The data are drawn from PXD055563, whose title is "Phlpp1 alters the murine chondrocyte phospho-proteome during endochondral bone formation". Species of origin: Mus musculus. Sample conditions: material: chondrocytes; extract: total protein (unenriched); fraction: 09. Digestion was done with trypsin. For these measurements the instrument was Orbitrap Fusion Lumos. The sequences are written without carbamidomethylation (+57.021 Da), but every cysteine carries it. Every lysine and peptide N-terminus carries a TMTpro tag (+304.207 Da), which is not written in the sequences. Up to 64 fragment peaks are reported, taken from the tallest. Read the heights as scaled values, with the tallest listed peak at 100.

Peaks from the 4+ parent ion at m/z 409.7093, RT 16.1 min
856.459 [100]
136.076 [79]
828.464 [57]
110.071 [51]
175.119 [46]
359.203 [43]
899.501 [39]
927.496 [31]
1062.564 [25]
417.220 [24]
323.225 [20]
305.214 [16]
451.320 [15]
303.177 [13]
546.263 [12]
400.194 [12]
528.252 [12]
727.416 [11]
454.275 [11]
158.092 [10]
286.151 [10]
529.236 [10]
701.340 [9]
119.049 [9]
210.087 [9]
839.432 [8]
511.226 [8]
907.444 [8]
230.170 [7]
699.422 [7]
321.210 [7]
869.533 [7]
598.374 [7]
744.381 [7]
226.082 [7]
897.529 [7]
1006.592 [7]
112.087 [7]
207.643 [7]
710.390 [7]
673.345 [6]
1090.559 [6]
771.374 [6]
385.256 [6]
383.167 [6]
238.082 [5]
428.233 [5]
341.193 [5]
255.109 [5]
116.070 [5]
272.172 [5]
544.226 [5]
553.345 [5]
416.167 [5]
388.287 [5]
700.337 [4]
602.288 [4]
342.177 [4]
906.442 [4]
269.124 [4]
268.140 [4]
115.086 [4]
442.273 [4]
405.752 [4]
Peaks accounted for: 175.119: y1, 303.177: y2, 417.220: y3, 546.263: y4, 442.273: b1, 598.374: b2, 727.416: b3, 856.459: b4, 927.496: b5, 1090.559: b6, 158.092: y1-NH3, 286.151: y2-NH3, 400.194: y3-NH3, 528.252: y4-H2O, 529.236: y4-NH3, 710.390: b3-NH3, 839.432: b4-NH3, 699.422: a3, 828.464: a4, 899.501: a5, 1062.564: a6, 110.071: imm H, 112.087: imm R-NH3, 136.076: imm Y, 305.214: tag ion
Candidate peptides:
1. HREEAYENQR 99%
Calculated monoisotopic mass: 1634.8086 Da
Precursor mass error: -0.3 ppm
Backbone bonds with an ion: 9 of 9
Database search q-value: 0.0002
Organism: Mus musculus
Precursor neutral mass: 1634.808 Da